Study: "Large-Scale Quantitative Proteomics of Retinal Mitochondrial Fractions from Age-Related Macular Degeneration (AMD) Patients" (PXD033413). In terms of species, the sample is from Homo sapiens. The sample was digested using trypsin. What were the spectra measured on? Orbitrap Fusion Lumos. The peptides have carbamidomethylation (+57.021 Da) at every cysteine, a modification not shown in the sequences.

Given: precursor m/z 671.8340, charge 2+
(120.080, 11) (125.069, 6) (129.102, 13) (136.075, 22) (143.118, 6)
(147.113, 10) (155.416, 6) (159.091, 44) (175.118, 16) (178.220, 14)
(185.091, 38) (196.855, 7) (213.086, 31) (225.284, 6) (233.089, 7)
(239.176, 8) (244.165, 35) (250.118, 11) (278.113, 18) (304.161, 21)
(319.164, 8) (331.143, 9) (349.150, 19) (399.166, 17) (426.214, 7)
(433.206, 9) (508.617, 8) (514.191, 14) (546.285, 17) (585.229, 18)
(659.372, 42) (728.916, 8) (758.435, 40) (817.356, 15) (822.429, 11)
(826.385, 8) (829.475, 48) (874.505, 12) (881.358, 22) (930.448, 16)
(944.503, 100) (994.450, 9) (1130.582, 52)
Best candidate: DPWDAVLLEER
Probability: 99%
PTMs: none; Theoretical neutral mass: 1341.6565 Da; Explained intensity: 61%; Bond coverage: 9 of 10; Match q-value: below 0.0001; Observed mass: 1341.653 Da; Order not shown by the fragments: D1-P2
Ions assigned:
159.091: W immonium
175.118: y1
185.091: a2
213.086: b2
304.161: y2
399.166: b3
433.206: y3
514.191: b4
546.285: y4
585.229: b5
659.372: y5
758.435: y6
829.475: y7
944.503: y8
1130.582: y9